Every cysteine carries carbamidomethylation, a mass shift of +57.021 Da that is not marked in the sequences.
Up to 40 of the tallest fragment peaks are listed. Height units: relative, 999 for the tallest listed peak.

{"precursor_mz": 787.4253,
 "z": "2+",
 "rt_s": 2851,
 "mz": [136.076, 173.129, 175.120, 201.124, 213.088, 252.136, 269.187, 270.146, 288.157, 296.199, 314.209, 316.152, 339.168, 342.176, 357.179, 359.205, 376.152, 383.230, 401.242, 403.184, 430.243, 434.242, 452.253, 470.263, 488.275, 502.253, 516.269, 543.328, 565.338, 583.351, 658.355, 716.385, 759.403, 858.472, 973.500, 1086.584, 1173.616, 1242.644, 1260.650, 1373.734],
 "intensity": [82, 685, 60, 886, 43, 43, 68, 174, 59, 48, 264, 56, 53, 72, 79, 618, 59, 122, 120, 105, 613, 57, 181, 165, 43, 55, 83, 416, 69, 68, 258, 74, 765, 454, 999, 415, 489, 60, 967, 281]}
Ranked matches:
#1 SIISSLDVTDIAPSR (secure, 99%)
Mods: none | Mass error: +0.1 ppm | Explained intensity: 91% | Protein: DNA repair protein XRCC4 (XRCC4, Q13426) | Position in protein: 256-270 | Residues the ladder does not order: S1-I2, P13-S14
Fragment annotation: {"173.129": "a2", "175.120": "y1", "201.124": "b2", "270.146": "internal ISS-H2O", "288.157": "internal ISS", "296.199": "b3-H2O", "314.209": "b3", "316.152": "internal SLD", "342.176": "y3-NH3", "359.205": "y3", "383.230": "b4-H2O", "401.242": "b4", "403.184": "internal SSLD", "430.243": "y4", "470.263": "b5-H2O", "488.275": "b5", "543.328": "y5", "583.351": "b6-H2O", "658.355": "y6", "716.385": "b7", "759.403": "y7", "858.472": "y8", "973.500": "y9", "1086.584": "y10", "1173.616": "y11", "1242.644": "y12-H2O", "1260.650": "y12", "1373.734": "y13"}

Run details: The sample comes from Homo sapiens. MS2 fragmentation method: HCD.